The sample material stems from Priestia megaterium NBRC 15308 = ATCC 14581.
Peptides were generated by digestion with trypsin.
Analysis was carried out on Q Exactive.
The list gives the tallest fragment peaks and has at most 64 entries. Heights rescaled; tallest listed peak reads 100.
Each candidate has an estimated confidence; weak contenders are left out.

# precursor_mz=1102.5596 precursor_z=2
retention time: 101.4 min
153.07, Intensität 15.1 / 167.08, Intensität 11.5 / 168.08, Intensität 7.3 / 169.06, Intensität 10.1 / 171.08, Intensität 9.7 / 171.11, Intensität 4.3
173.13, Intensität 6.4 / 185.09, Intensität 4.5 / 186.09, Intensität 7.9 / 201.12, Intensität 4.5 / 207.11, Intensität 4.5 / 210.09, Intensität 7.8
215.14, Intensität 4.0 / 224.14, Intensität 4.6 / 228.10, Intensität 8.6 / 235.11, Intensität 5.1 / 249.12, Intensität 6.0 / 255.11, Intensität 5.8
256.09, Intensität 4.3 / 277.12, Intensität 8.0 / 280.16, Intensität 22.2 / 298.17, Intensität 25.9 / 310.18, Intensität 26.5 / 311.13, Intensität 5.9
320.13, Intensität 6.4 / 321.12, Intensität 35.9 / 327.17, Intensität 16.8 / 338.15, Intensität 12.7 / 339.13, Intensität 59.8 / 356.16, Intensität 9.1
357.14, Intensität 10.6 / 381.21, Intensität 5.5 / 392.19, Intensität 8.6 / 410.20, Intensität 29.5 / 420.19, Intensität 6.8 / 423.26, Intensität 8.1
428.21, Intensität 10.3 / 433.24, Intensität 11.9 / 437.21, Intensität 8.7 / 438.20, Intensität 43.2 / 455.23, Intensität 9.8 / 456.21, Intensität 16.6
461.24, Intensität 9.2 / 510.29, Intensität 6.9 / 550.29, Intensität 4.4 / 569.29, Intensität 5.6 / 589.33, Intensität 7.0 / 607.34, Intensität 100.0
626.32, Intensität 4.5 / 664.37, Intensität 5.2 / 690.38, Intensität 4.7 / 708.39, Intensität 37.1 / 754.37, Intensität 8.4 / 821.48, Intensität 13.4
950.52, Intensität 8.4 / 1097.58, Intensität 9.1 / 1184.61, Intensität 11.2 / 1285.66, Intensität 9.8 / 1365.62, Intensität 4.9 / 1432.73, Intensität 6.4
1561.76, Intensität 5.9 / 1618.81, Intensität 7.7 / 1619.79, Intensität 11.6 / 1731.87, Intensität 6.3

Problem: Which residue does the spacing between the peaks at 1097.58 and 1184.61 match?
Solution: The peaks are 87.03 apart, matching serine (S) with residue mass 87.03.

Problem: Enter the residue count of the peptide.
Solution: Residue count: 20.

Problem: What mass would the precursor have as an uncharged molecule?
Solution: The neutral mass is 2203.105 Da, from (m/z − 1.00728) × 2.

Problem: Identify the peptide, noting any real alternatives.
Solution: QGSTVLGEFTSFEITPSLYK
Certainty: high

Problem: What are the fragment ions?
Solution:
167.08	PS-18 internal
168.08	b2-18
169.06	b2-17
171.11	LG internal
173.13	TV-28 internal
185.09	PS internal
186.09	b2
201.12	TV internal
207.11	SF-28 internal
215.14	IT internal
235.11	SF internal
249.12	FT internal
255.11	b3-18
256.09	b3-17
277.12	EF internal
280.16	PSL-18 internal
298.17	PSL internal
310.18	y2
356.16	b4-18
357.14	b4-17
423.26	y3
455.23	b5-18
456.21	b5-17
461.24	PSLY internal
510.29	y4
569.29	b6-17
589.33	y5-18
607.34	y5
626.32	b7-17
690.38	y6-18
708.39	y6
754.37	b8-18
821.48	y7
950.52	y8
1097.58	y9
1184.61	y10
1285.66	y11
1365.62	b13-18
1432.73	y12
1561.76	y13
1618.81	y14
1731.87	y15

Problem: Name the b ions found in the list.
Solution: b2.